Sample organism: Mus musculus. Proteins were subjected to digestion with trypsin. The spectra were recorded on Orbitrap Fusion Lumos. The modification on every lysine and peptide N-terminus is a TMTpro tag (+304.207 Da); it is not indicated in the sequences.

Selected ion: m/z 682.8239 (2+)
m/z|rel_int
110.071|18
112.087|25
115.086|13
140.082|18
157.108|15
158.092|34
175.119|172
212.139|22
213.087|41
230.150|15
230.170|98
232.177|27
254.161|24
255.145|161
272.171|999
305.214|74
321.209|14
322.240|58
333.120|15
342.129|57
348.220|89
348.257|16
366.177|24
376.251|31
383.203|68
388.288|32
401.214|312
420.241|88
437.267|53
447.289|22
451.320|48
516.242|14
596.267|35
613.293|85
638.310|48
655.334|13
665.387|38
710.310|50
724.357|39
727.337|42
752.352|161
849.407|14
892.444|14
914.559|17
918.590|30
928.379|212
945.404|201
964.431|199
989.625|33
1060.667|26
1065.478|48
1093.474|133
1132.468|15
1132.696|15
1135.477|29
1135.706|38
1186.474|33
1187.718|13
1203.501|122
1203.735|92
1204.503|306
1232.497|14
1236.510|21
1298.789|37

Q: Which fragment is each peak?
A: 272.171 y2+, 401.214 y3+, 928.379 y7-NH3+, 945.404 y7+, 964.431 b5+, 175.119 y1+, 255.145 y2-NH3+, 752.352 b3+, 1093.474 b6+, 420.241 b1+, 613.293 y5+, 305.214 tag ion, 383.203 y3-H2O+, 342.129 int(PDE), 710.310 y6-NH3+, 638.310 b2+, 1065.478 a6+, 727.337 y6+, 213.087 int(PD), 724.357 a3+, 596.267 y5-NH3+, 158.092 y1-NH3+, 112.087 R-NH3 immonium, 254.161 y2-H2O+, 157.108 y1-H2O+, 333.120 int(W[Dioxidation]N), 849.407 b4+, 516.242 y4+

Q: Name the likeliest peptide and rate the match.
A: DW[Dioxidation]NPDEPR
Match confidence: high, 90%
Alternatives: none close

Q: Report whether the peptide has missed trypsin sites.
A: Missed cleavages: none.

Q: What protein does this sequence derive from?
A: Cytochrome P450 2J5 (Cyp2j5, O54749), residues 268 to 275 (not unique: other genes encoding it, 4).

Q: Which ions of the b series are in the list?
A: b1, b2, b3, b4, b5 and b6.